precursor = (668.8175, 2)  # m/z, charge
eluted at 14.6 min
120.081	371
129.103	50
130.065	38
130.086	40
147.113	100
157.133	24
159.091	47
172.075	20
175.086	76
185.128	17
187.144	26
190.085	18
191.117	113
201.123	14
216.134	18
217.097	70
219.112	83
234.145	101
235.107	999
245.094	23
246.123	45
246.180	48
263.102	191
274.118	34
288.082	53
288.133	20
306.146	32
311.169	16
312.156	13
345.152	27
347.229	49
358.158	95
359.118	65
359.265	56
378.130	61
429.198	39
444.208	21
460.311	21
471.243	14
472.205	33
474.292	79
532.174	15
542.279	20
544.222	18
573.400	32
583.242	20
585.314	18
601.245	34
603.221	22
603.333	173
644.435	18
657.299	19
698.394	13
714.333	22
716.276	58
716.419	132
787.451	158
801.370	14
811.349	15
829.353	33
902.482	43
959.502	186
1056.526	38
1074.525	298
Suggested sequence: DFDGDAIEDLVK, probability 0.99
Chemical formula: C58H89N13O23
Theoretical neutral mass: 1335.6194 Da
Intensity explained: 72%
Backbone bonds with an ion: 10 of 11
Order taken from the database: D1-F2
Fragment assignments:
- 147.113: y1
- 246.180: y2
- 359.265: y3
- 474.292: y4
- 603.333: y5
- 716.419: y6
- 787.451: y7
- 902.482: y8
- 959.502: y9
- 1074.525: y10
- 263.102: b2
- 378.130: b3
- 129.103: y1-H2O
- 130.086: y1-NH3
- 1056.526: y10-H2O
- 245.094: b2-H2O
- 235.107: a2
- 157.133: int AI-CO
- 185.128: int AI
- 288.082: int DGD
- 358.158: int IED
- 359.118: int DGDA
- 429.198: int DAIE
- 471.243: int IEDL
- 120.081: F immonium

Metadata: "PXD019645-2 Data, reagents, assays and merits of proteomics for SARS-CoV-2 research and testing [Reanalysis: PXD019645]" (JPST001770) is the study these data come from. Proteolytic enzyme: trypsin. Acquisition was done on Orbitrap Fusion Lumos.